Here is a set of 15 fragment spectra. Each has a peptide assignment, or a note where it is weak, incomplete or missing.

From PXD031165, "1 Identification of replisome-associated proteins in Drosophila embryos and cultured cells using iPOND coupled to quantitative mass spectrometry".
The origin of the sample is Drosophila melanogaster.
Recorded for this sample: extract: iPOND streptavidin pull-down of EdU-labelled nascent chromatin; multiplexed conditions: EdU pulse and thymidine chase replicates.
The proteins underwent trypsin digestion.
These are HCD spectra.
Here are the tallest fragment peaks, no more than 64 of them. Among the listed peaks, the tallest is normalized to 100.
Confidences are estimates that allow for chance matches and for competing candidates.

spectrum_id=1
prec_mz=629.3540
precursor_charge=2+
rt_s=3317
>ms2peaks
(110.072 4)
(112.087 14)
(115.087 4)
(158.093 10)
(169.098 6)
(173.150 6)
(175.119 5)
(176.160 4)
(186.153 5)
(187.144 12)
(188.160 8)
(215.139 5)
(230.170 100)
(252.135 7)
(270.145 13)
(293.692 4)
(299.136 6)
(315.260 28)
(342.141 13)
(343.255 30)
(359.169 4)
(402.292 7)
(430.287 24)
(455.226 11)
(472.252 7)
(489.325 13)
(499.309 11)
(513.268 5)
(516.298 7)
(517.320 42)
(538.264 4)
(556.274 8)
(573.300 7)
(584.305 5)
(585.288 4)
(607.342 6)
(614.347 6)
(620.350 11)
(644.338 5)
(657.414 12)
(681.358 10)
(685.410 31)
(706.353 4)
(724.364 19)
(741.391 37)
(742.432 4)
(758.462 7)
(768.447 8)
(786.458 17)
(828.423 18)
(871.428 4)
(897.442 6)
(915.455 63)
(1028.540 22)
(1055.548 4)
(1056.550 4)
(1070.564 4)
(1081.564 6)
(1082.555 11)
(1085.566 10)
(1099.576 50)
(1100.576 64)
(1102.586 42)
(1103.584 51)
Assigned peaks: 175.119 (y1 +R); 359.169 (y3 +N(-nh3)S); 472.252 (y4 +L); 573.300 (y5 +T); 644.338 (y6 +A); 741.391 (y7 +P); 828.423 (y8 +S); 915.455 (y9 +S); 343.255 (b1 +(tmt)-L); 430.287 (b2 +S); 517.320 (b3 +S); 685.410 (b5 +PA); 786.458 (b6 +T); 158.093 (y1-NH3); 342.141 (y3-NH3); 455.226 (y4-NH3); 556.274 (y5-NH3); 724.364 (y7-NH3); 897.442 (y9-H2O); 499.309 (b3-H2O); 768.447 (b6-H2O); 315.260 (a1); 402.292 (a2); 489.325 (a3); 657.414 (a5); 758.462 (a6); 620.350 (prec-H2O++); 169.098 (internal-PA); 187.144 (internal-TL-CO); 215.139 (internal-TL); 252.135 (internal-PAT-H2O); 270.145 (internal-PAT); 112.087 (imm. R-NH3); 230.170 (whole tag)
Candidate: (tmt)-LSSPATLN(-nh3)SR, 0.75

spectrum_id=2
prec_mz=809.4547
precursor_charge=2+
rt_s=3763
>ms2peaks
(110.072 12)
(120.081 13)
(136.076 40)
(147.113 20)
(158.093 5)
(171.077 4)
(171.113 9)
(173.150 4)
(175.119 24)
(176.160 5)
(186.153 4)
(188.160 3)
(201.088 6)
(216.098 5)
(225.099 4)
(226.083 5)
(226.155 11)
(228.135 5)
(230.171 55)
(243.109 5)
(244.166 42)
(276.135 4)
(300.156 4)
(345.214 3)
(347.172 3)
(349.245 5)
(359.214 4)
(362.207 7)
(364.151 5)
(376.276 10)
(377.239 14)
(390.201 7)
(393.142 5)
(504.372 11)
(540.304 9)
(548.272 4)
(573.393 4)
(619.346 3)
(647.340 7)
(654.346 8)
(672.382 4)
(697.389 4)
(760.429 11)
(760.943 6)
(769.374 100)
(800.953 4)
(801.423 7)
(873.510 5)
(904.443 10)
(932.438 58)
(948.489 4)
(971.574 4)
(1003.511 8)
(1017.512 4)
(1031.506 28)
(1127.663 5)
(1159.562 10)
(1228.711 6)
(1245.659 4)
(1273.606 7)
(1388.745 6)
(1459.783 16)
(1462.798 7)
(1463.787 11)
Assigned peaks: 175.119 (y1 +R); 390.201 (b1 +(tmt)-C(cam)); 548.272 (b3 +TG); 647.340 (b4 +V); 760.429 (b5 +L); 873.510 (b6 +L); 158.093 (y1-NH3); 362.207 (a1); 619.346 (a4); 230.171 (whole tag)
Candidate: (tmt)-C(cam)TGVLLANGEVVR isolated at M+1, 0.65

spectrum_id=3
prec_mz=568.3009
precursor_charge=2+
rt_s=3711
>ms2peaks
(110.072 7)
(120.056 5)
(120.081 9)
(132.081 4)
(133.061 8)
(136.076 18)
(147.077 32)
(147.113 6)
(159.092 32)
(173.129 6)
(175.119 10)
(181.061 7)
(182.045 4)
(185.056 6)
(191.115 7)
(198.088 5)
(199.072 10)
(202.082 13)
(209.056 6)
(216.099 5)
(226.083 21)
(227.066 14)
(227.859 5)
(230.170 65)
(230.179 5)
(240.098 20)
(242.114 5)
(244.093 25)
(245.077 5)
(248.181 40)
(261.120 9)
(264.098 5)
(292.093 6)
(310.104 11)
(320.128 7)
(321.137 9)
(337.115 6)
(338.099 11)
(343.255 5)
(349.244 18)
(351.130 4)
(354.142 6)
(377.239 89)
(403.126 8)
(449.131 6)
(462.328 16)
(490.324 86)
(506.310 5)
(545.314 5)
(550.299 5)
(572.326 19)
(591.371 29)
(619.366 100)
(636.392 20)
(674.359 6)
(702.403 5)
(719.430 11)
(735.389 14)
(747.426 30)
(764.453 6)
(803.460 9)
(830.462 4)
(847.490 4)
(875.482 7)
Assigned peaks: 147.077 (y1 +Q); 261.120 (y2 +N); 377.239 (b1 +(tmt)-F); 490.324 (b2 +L); 619.366 (b3 +E); 747.426 (b4 +Q); 875.482 (b5 +Q); 244.093 (y2-NH3); 349.244 (a1); 462.328 (a2); 591.371 (a3); 719.430 (a4); 847.490 (a5); 120.081 (imm. F); 230.170 (whole tag)
Candidate: (tmt)-FLEQQNQ, 0.95
Explained intensity: 54%
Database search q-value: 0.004
Specificity: one end was not made by the enzyme
Residues the ladder does not order: none

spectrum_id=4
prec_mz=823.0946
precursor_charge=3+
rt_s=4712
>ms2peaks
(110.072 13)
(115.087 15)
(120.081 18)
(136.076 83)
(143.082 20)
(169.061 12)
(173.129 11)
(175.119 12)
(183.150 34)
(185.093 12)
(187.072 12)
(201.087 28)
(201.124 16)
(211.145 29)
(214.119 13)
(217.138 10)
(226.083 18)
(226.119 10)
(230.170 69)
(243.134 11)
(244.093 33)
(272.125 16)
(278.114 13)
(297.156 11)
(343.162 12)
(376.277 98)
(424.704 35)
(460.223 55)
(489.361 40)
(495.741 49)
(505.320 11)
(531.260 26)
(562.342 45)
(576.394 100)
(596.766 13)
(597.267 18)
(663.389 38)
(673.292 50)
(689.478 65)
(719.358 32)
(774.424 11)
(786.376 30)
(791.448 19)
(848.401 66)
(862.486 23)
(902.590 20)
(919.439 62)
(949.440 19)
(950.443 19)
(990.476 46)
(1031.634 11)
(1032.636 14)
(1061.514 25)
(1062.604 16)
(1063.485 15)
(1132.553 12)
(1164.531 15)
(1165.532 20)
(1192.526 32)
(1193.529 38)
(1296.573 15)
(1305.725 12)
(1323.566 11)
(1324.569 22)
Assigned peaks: 376.277 (y1 +K(tmt)); 489.361 (y2 +L); 576.394 (y3 +S); 689.478 (y4 +I); 902.590 (y7 +GGV); 1031.634 (y8 +E); 673.292 (b6); 786.376 (b7 +L); 949.440 (b8 +Y); 1063.485 (b9 +N); 1192.526 (b10 +E); 596.766 (b10++); 1323.566 (b11 +M); 1164.531 (a10); 214.119 (internal-GGV); 226.083 (internal-EGG-H2O); 244.093 (internal-EGG); 343.162 (internal-NDL); 136.076 (imm. Y); 230.170 (whole tag); 597.267 (b10++ isotope); 950.443 (b8 isotope); 1032.636 (y8 isotope); 1165.532 (a10 isotope); 1193.529 (b10 isotope)
Candidate: TREGNDLYNEMIEGGVISLK(tmt), 0.99
Explained intensity: 48%
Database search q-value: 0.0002
Residues the ladder does not order: T1-D6, G14-V16

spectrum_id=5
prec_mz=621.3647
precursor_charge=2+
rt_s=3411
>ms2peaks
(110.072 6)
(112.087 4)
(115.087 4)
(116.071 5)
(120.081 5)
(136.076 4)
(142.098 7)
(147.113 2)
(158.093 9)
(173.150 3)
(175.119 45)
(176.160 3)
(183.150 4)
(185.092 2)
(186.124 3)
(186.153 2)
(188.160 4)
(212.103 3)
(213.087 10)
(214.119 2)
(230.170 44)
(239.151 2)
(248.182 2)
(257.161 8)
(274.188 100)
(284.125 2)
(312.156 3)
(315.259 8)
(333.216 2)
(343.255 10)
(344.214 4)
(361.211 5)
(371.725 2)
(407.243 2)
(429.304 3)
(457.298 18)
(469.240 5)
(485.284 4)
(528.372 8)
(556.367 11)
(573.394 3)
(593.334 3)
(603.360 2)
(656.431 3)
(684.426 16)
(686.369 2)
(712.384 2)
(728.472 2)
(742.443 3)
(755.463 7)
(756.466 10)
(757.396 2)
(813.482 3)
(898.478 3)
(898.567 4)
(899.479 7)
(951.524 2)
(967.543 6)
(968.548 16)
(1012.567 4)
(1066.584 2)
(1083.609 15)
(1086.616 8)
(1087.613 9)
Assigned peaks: 175.119 (y1 +R); 274.188 (y2 +V); 898.478 (y8); 343.255 (b1 +(tmt)-L); 457.298 (b2 +N); 556.367 (b3 +V); 684.426 (b4 +Q); 755.463 (b5 +A); 967.543 (b7 +PD); 158.093 (y1-NH3); 257.161 (y2-NH3); 469.240 (y4-NH3); 315.259 (a1); 429.304 (a2); 528.372 (a3); 656.431 (a4); 185.092 (internal-PD-CO); 186.124 (internal-NV-CO); 213.087 (internal-PD); 214.119 (internal-NV); 284.125 (internal-APD); 312.156 (internal-PDV); 112.087 (imm. R-NH3); 230.170 (whole tag); 756.466 (b5 isotope); 899.479 (y8 isotope); 968.548 (b7 isotope)
Candidate: (tmt)-LNVQAPDVR isolated at M+1, 0.99
Explained intensity: 72%
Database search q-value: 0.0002
Residues the ladder does not order: P6-D7

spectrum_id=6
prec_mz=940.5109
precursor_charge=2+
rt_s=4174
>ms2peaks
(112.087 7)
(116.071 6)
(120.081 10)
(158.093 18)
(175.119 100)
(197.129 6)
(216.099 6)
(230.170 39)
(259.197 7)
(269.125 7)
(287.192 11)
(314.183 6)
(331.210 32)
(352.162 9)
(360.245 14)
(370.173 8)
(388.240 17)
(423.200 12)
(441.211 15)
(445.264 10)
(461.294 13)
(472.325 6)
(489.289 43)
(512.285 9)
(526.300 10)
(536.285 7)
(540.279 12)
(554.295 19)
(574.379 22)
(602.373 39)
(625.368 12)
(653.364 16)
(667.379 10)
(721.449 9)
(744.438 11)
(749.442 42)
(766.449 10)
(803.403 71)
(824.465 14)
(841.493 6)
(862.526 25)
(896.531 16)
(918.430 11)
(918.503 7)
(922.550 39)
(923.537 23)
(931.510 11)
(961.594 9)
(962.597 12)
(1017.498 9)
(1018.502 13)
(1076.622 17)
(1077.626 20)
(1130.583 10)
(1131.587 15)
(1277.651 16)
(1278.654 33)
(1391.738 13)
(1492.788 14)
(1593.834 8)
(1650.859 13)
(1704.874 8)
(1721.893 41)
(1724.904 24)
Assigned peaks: 175.119 (y1 +R); 331.210 (y3 +GV); 803.403 (y7); 918.430 (y8 +D); 1017.498 (y9 +V); 1130.583 (y10 +L); 1277.651 (y11 +F); 287.192 (b1 +(tmt)-G); 388.240 (b2 +T); 489.289 (b3 +T); 602.373 (b4 +I); 749.442 (b5 +F); 862.526 (b6 +L); 961.594 (b7 +V); 1076.622 (b8 +D); 158.093 (y1-NH3); 314.183 (y3-NH3); 259.197 (a1); 360.245 (a2); 461.294 (a3); 574.379 (a4); 721.449 (a5); 216.099 (internal-SQ); 112.087 (imm. R-NH3); 120.081 (imm. F); 230.170 (whole tag); 962.597 (b7 isotope); 1018.502 (y9 isotope); 1077.626 (b8 isotope); 1131.587 (y10 isotope); 1278.654 (y11 isotope)
Candidate: (tmt)-GTTIFLVDSQQEGVR isolated at M+1, 0.99
Explained intensity: 62%
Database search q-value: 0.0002
Residues the ladder does not order: S9-E12, G13-V14

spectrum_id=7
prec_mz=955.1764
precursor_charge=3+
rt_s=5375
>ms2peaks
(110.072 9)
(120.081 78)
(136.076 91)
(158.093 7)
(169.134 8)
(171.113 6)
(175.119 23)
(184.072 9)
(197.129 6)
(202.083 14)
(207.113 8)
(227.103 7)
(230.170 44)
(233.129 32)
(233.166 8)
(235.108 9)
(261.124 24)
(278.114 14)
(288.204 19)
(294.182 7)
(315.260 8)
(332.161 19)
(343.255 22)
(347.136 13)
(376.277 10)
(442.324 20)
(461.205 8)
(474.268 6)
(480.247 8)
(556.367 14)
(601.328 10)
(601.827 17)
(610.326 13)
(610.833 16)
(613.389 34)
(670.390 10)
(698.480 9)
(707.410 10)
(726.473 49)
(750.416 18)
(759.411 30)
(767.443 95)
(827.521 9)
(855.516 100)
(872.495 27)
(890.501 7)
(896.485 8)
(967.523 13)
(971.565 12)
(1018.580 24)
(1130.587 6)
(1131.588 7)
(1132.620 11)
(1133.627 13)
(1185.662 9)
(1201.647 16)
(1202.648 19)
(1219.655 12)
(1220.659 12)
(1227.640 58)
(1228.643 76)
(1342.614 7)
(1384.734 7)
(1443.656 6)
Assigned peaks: 175.119 (y1 +R); 288.204 (y2 +L); 474.268 (y4 +GE); 670.390 (y6 +PV); 767.443 (y7 +P); 896.485 (y8 +E); 967.523 (y9 +A); 1130.587 (y10 +Y); 1227.640 (y11 +P); 343.255 (b1 +(tmt)-L); 442.324 (b2 +V); 556.367 (b3 +N); 613.389 (b4 +G); 726.473 (b5 +L); 855.516 (b6 +E); 1018.580 (b7 +Y); 1132.620 (b8 +N); 1219.655 (b9 +S); 158.093 (y1-NH3); 750.416 (y7-NH3); 1201.647 (b9-H2O); 315.260 (a1); 698.480 (a5); 827.521 (a6); 169.134 (internal-VP-CO); 171.113 (internal-GL); 184.072 (internal-NS-H2O); 197.129 (internal-VP); 202.083 (internal-NS); 207.113 (internal-SF-CO); 227.103 (internal-EP); 233.129 (internal-PY-CO); 235.108 (internal-SF); 261.124 (internal-PY); 278.114 (internal-YN); 294.182 (internal-PPV); 332.161 (internal-PYA); 461.205 (internal-PYAE); 480.247 (internal-PPVGE); 120.081 (imm. F); 136.076 (imm. Y); 230.170 (whole tag); 1131.588 (y10 isotope); 1133.627 (b8 isotope); 1202.648 (b9-H2O isotope); 1220.659 (b9 isotope); 1228.643 (y11 isotope)
Candidate: (tmt)-LVNGLEYNSFLGVPYAEPPVGELR isolated at M+1, 0.55

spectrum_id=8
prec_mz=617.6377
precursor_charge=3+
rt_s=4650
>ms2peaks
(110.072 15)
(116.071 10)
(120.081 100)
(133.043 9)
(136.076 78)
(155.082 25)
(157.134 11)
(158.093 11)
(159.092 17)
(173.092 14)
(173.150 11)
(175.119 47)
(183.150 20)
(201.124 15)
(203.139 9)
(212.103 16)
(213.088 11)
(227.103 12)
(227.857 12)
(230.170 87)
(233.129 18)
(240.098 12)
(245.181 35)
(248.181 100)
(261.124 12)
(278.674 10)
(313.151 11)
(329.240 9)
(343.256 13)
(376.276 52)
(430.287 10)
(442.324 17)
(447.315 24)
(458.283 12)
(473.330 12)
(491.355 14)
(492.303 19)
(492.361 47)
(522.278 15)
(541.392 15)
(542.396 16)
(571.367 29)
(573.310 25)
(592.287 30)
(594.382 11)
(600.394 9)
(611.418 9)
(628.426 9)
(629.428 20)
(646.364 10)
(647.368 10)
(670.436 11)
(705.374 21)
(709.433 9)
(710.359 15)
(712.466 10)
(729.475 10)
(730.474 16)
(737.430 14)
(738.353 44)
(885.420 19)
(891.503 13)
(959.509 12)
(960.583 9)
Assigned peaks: 175.119 (y1 +R); 592.287 (y5); 705.374 (y6 +I); 522.278 (b2 +(tmt)-YE); 738.353 (b4 +SE); 885.420 (b5 +F); 158.093 (y1-NH3); 710.359 (a4); 120.081 (imm. F); 133.043 (imm. C(cam)); 136.076 (imm. Y); 230.170 (whole tag)
Candidate: (tmt)-YESEFPYISLC(cam)GR isolated at M+1, 0.99
Explained intensity: 35%
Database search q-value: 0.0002
Residues the ladder does not order: Y1-E2, S3-E4, P6-Y7, S9-G12

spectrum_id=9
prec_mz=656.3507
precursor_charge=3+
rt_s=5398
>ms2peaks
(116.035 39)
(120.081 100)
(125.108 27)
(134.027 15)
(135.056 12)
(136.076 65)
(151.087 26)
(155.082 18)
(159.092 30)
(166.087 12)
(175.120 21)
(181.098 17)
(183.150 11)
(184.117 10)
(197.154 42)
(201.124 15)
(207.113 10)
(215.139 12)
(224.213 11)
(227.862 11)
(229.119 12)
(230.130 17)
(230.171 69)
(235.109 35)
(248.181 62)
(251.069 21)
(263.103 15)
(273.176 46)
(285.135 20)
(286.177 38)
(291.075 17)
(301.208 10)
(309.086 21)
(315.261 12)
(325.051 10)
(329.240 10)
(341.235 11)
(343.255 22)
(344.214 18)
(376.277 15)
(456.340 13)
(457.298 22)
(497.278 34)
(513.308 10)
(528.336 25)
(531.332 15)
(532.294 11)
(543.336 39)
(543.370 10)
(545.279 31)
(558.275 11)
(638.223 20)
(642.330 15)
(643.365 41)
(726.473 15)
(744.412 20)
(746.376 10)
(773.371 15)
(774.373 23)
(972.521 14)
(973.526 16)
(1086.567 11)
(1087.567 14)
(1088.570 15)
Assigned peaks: 286.177 (y3 +PGL); 344.214 (b1 +(tmt)-N); 457.298 (b2 +L); 528.336 (b3 +A); 643.365 (b4 +D); 744.412 (b5 +T); 972.521 (b7 +LD); 1086.567 (b8 +N); 136.076 (imm. Y); 230.171 (whole tag); 973.526 (b7 isotope); 1087.567 (b8 isotope); 1088.570 (b8 2nd isotope)
Candidate: (tmt)-NLADTLDNIAYVM(ox)PGL isolated at M+2, 0.90
Explained intensity: 26%
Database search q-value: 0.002
Residues the ladder does not order: L6-D7, I9-M13, P14-L16

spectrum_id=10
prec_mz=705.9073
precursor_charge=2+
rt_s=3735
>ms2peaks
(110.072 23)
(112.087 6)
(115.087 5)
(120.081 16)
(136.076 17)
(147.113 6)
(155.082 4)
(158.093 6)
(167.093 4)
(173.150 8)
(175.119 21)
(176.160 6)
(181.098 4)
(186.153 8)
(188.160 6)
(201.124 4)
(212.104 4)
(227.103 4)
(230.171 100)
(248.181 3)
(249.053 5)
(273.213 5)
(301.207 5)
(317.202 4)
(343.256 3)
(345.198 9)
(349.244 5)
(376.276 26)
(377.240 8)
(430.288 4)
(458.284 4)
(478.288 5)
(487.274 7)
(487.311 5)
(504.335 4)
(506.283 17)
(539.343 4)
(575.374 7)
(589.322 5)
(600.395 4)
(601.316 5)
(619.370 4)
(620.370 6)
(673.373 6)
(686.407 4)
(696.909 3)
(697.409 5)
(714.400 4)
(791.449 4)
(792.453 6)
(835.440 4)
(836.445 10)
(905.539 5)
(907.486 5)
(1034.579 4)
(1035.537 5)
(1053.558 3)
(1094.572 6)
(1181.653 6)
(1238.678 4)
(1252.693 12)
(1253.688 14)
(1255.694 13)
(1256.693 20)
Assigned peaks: 376.276 (y1 +K(tmt)); 504.335 (y2 +Q); 575.374 (y3 +A); 791.449 (y5 +SE); 377.240 (b1 +(tmt)-F); 506.283 (b2 +E); 619.370 (b3 +L); 835.440 (b5 +SE); 487.311 (y2-NH3); 686.407 (y4-H2O); 349.244 (a1); 478.288 (a2); 120.081 (imm. F); 230.171 (whole tag); 620.370 (b3 isotope); 792.453 (y5 isotope); 836.445 (b5 isotope)
Candidate: (tmt)-FELSEAQK(tmt) isolated at M+1, 0.99
Explained intensity: 42%
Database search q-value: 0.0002
Residues the ladder does not order: S4-E5

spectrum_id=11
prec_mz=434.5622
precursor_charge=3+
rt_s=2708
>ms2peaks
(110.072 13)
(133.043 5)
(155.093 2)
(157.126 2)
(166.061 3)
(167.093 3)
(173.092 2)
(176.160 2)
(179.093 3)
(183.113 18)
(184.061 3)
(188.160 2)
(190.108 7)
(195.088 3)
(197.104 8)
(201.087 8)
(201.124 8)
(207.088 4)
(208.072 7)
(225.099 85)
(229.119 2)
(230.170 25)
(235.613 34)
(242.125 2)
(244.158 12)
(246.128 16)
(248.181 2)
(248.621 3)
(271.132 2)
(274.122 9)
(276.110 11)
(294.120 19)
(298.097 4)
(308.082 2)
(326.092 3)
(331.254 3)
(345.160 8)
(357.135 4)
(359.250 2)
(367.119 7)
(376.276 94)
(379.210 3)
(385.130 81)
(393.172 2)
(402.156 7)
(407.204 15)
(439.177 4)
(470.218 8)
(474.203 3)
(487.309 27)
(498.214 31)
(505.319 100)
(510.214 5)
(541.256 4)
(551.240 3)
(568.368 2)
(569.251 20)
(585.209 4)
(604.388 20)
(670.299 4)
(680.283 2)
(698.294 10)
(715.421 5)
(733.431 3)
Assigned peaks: 376.276 (y1 +K(tmt)); 505.319 (y2 +E); 604.388 (y3 +V); 733.431 (y4 +E); 225.099 (b2 +SH); 385.130 (b3 +C(cam)); 498.214 (b4 +I); 569.251 (b5 +A); 698.294 (b6 +E); 359.250 (y1-NH3); 487.309 (y2-H2O); 244.158 (y2-H2O++); 715.421 (y4-H2O); 207.088 (b2-H2O); 367.119 (b3-H2O); 184.061 (b3-H2O++); 551.240 (b5-H2O); 680.283 (b6-H2O); 197.104 (a2); 357.135 (a3); 470.218 (a4); 541.256 (a5); 670.299 (a6); 173.092 (internal-AE-CO); 201.087 (internal-AE); 201.124 (internal-EV-CO); 229.119 (internal-EV); 246.128 (internal-C(cam)I-CO); 274.122 (internal-C(cam)I); 298.097 (internal-HC(cam)); 345.160 (internal-C(cam)IA); 474.203 (internal-C(cam)IAE); 110.072 (imm. H); 133.043 (imm. C(cam)); 230.170 (whole tag)
Candidate: SHC(cam)IAEVEK(tmt), 0.99
Explained intensity: 79%
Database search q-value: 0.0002
Residues the ladder does not order: S1-H2

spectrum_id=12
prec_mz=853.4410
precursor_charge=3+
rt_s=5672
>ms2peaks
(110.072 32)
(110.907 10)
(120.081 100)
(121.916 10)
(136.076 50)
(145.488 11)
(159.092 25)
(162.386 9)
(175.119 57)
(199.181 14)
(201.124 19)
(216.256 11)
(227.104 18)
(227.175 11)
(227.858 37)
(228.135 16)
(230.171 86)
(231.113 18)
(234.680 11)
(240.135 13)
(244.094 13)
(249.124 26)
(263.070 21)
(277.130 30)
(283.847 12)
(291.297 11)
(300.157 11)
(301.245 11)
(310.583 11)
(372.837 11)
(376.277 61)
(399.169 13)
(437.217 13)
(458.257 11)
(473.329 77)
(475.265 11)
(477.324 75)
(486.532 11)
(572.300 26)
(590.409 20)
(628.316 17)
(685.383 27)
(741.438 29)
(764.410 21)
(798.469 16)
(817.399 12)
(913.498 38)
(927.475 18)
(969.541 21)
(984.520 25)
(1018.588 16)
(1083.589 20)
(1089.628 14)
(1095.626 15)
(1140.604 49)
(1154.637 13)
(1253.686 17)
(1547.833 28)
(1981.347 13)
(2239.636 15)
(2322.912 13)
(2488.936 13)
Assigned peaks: 175.119 (y1 +R); 628.316 (y6); 984.520 (y10); 1083.589 (y11 +V); 1154.637 (y12 +A); 458.257 (b2 +(tmt)-NN); 572.300 (b3 +N); 685.383 (b4 +I); 798.469 (b5 +I); 913.498 (b6 +D); 110.072 (imm. H); 230.171 (whole tag)
Candidate: (tmt)-NNNIIDM(ox)VQDAVTAALSHTGAR isolated at M+2, 0.90
Explained intensity: 25%
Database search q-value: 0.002
Residues the ladder does not order: N1-N2, M7-D10, T13-L16, S17-A21

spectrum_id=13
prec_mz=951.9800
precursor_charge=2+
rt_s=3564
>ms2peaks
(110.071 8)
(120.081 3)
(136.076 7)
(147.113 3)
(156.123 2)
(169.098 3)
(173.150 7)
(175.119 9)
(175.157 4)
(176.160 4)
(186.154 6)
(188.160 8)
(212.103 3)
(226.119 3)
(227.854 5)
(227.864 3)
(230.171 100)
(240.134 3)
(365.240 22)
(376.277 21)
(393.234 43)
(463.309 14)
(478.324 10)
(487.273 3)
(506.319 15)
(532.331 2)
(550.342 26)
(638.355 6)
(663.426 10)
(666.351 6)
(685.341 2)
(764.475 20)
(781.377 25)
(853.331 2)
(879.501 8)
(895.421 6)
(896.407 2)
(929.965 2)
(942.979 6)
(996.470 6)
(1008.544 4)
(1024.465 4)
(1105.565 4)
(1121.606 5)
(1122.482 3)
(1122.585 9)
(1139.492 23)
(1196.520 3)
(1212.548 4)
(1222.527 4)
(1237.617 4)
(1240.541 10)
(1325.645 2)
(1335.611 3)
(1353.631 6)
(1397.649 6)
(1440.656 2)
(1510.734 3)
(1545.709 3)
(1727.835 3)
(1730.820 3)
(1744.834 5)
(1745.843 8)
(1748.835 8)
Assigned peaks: 376.277 (y1 +K(tmt)); 463.309 (y2 +S); 550.342 (y3 +S); 663.426 (y4 +I); 764.475 (y5 +T); 879.501 (y6 +D); 1008.544 (y7 +Q(deam)); 1122.585 (y8 +N); 1237.617 (y9 +D); 1397.649 (y10 +C(cam)); 1510.734 (y11 +I); 393.234 (b1 +(tmt)-Y); 506.319 (b2 +I); 666.351 (b3 +C(cam)); 781.377 (b4 +D); 895.421 (b5 +N); 1024.465 (b6 +Q(deam)); 1139.492 (b7 +D); 1240.541 (b8 +T); 1353.631 (b9 +I); 1440.656 (b10 +S); 532.331 (y3-H2O); 1105.565 (y8-NH3); 1222.527 (b8-H2O); 1335.611 (b9-H2O); 365.240 (a1); 478.324 (a2); 638.355 (a3); 996.470 (a6); 1212.548 (a8); 942.979 (prec-H2O++); 136.076 (imm. Y); 230.171 (whole tag)
Candidate: (tmt)-YIC(cam)DNQ(deam)DTISSK(tmt), 0.98
Explained intensity: 77%
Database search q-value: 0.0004
Residues the ladder does not order: none

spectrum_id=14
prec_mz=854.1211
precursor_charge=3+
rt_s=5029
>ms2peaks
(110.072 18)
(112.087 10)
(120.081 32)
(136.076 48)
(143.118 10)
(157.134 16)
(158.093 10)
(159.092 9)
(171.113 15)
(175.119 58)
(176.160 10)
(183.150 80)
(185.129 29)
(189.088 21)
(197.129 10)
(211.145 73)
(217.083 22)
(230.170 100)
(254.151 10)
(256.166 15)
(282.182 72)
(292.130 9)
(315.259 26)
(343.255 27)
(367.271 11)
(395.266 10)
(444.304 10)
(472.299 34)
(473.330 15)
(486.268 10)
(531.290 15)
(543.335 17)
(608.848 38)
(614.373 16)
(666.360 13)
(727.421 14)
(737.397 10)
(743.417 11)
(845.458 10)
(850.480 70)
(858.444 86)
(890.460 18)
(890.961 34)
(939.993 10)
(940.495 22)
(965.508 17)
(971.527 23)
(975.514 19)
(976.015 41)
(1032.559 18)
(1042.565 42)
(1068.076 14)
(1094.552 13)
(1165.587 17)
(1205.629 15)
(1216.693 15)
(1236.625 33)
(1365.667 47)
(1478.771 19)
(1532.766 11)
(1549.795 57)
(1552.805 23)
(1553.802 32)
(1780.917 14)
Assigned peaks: 175.119 (y1 +R); 531.290 (y4 +NIE); 1216.693 (y8); 608.848 (y8++); 666.360 (y9++ +D); 890.460 (y13++); 939.993 (y14++ +V); 975.514 (y15++ +A); 217.083 (b2 +SE); 158.093 (y1-NH3); 189.088 (a2); 112.087 (imm. R-NH3); 120.081 (imm. F); 230.170 (whole tag); 890.961 (y13++ isotope); 976.015 (y15++ isotope)
Candidate: SEPLAIAVATEFDAQK(tmt)ENIER, 0.90
Explained intensity: 27%
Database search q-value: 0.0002
Residues the ladder does not order: S1-E2, P3-I6, A9-F12, A14-E17, N18-E20

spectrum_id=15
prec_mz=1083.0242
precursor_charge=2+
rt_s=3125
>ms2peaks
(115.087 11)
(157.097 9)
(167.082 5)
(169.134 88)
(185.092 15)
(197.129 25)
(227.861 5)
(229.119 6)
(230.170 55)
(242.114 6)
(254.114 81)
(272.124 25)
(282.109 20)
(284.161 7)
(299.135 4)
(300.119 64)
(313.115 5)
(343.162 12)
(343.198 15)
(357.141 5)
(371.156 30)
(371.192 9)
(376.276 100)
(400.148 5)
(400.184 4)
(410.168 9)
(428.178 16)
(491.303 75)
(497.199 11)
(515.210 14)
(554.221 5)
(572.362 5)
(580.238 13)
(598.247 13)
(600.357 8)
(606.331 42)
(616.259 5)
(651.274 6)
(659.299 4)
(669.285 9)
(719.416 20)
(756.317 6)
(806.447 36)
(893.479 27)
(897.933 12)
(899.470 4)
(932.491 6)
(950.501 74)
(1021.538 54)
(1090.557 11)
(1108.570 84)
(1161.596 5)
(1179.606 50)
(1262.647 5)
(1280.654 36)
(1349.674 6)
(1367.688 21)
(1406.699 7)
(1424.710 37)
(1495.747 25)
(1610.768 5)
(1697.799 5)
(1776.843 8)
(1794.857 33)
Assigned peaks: 376.276 (y1 +K(tmt)); 491.303 (y2 +D); 606.331 (y3 +D); 719.416 (y4 +I); 806.447 (y5 +S); 893.479 (y6 +S); 950.501 (y7 +G); 1021.538 (y8 +A); 1108.570 (y9 +S); 1179.606 (y10 +A); 1280.654 (y11 +T); 1367.688 (y12 +S); 1424.710 (y13 +G); 1495.747 (y14 +A); 1610.768 (y15 +D); 1697.799 (y16 +S); 1794.857 (y17 +P); 897.933 (y17++); 272.124 (b3 +SSP); 371.192 (b4 +V); 932.491 (y7-H2O); 1090.557 (y9-H2O); 1161.596 (y10-H2O); 1262.647 (y11-H2O); 1349.674 (y12-H2O); 1406.699 (y13-H2O); 1776.843 (y17-H2O); 254.114 (b3-H2O); 343.198 (a4); 157.097 (internal-SP-CO); 167.082 (internal-SP-H2O); 169.134 (internal-PV-CO); 185.092 (internal-SP); 197.129 (internal-PV); 229.119 (internal-ID); 282.109 (internal-PSD-H2O); 284.161 (internal-SPV); 300.119 (internal-PSD); 371.156 (internal-PSDA); 428.178 (internal-PSDAG); 515.210 (internal-PSDAGS); 230.170 (whole tag)
Candidate: SSPVPSDAGSTASAGSSIDDK(tmt), 0.98
Explained intensity: 89%
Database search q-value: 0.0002
Residues the ladder does not order: S1-P3